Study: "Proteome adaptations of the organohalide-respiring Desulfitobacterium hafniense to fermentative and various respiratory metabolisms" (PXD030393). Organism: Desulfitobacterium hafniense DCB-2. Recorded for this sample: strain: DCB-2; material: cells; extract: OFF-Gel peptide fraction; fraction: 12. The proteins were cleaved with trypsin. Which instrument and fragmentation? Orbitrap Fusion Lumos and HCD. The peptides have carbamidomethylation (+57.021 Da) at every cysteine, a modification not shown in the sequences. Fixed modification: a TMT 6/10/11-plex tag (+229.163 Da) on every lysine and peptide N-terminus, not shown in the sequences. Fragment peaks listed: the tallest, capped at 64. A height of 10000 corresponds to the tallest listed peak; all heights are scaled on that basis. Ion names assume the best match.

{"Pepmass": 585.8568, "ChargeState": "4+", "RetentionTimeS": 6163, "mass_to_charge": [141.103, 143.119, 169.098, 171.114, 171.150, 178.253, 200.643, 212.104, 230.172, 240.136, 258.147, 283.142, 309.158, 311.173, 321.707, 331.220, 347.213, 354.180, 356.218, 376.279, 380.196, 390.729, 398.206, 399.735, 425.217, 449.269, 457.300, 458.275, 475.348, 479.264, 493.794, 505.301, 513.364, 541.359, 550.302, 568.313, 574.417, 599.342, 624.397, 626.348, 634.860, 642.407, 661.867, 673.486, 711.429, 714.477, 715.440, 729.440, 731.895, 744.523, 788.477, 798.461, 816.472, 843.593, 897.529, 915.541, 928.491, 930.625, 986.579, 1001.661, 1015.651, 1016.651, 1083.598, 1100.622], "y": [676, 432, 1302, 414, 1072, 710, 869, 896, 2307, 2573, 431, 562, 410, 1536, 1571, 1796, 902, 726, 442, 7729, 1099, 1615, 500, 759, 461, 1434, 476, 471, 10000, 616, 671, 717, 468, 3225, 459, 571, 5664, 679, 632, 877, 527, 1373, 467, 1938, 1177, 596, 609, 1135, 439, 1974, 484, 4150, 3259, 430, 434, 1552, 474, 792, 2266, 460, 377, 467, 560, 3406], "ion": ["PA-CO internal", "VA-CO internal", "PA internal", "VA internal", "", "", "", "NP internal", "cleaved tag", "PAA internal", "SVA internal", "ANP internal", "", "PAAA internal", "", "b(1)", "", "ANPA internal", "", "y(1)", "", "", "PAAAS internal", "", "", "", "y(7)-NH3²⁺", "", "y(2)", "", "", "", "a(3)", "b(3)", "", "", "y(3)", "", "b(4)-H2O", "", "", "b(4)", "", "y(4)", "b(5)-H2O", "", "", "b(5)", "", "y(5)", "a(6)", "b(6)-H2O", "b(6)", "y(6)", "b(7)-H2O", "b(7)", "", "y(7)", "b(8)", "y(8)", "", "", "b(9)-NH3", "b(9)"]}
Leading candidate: TPLTSSVANPAAASVAVVVK
Confidence in the match: 99%
Modifications: only the fixed ones
Molecular formula: C99[13C]8H184N24[15N]2O31
Precursor mass error: +6.4 ppm
Explained intensity: 77%
From protein: Putative cell wall binding repeat 2-containing protein (Dhaf_4483, B8FWI6)
Taxon: Desulfitobacterium hafniense
Neutral mass: 2339.398 Da
Order taken from the database: P2-L3, P10-A12